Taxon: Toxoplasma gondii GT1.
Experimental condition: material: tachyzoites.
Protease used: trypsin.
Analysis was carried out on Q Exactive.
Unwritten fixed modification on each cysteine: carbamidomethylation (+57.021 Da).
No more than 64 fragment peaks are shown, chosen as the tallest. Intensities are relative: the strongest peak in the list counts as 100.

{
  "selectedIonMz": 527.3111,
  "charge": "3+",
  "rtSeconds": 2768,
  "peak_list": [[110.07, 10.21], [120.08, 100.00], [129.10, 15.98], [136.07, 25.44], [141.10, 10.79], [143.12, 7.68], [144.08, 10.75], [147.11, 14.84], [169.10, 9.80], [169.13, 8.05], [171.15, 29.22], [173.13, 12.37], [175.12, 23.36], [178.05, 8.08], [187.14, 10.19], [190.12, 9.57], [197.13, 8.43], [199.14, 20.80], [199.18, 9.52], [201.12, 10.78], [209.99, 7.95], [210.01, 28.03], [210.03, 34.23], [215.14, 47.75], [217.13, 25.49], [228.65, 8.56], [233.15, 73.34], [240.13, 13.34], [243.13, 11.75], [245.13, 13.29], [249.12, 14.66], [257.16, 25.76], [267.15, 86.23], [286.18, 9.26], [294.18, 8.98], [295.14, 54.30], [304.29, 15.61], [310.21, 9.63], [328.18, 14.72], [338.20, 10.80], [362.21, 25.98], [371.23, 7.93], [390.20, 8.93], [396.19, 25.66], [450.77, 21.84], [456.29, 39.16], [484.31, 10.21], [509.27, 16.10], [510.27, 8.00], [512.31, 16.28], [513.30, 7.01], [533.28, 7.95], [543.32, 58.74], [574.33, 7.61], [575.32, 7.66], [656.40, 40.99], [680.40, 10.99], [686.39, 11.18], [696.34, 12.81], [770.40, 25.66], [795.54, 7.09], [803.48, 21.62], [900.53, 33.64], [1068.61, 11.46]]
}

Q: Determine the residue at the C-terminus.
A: Arginine, i.e. R.

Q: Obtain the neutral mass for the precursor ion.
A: The neutral mass is 1578.911 Da, from (m/z − 1.00728) × 3.

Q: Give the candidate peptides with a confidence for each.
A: VVEIAPAPFLSPALR [very high]

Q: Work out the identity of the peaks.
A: 120.08 Imm-F | 171.15 a2 | 175.12 y1 | 199.14 b2 | 228.65 y4^2 | 240.13 APA internal | 328.18 b3 | 450.77 y8^2 | 456.29 y4 | 484.31 a5 | 512.31 b5 | 543.32 y5 | 656.40 y6 | 680.40 b7 | 803.48 y7 | 900.53 y8 | 1068.61 y10

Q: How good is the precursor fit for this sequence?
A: From the calculated m/z, 527.3117, an error of -1.2 ppm follows.

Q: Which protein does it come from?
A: pyruvate carboxylase (TGGT1_284190, S7UMR6), residues 447 to 461.

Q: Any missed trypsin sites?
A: Count: 0.

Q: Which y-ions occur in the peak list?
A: y1, y4, y5, y6, y7, y8 and y10.